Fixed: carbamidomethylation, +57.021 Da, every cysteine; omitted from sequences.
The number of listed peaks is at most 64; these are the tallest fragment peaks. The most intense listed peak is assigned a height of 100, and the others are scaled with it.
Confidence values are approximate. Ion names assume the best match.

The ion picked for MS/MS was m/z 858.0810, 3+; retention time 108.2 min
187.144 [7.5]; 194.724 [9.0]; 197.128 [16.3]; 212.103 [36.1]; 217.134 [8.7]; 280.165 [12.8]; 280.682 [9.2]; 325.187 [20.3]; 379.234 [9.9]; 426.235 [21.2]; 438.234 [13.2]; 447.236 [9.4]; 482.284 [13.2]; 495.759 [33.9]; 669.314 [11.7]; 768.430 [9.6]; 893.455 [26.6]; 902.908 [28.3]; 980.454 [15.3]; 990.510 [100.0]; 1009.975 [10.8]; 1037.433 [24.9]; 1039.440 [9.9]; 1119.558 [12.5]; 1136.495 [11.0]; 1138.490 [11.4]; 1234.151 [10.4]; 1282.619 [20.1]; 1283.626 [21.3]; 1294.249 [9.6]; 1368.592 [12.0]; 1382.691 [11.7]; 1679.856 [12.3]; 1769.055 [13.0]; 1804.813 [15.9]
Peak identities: 438.23 [y3 +YQK], 1037.43 [y8], 1136.50 [y9 +V], 1804.81 [y14], 902.91 [y14++], 1009.98 [y16++ +TI], 426.24 [b4], 768.43 [b7 +QTI], 893.46 [b15-H2O++], 325.19 [int PNL], 669.31 [int PFTWH]
Rank 1: TPNLQTIPFTWHVMHSEDYQK (0.90)
Modified residues: none; Theoretical neutral mass: 2571.2216 Da; Mass error: -0.2 ppm; Intensity explained: 31%; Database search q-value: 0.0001; Source protein: Histamine N-methyltransferase (hnmt, A0A671XNE4); Protein positions: 353-373; Protein's organism: Sparus aurata; Neutral mass: 2571.221 Da
Probably mixed in: VSDTTFAGIPVTVYEPPAGGEGHLR/3 at m/z 857.43, with 482.28 [y4], 990.51 [y10], 1119.56 [y11], 1282.62 [y12]

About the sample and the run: Taxonomy: Sparus aurata. Sample conditions: material: liver; trial: overcrowding; time: 54 days. The protease here was trypsin. MS instrument: Q Exactive.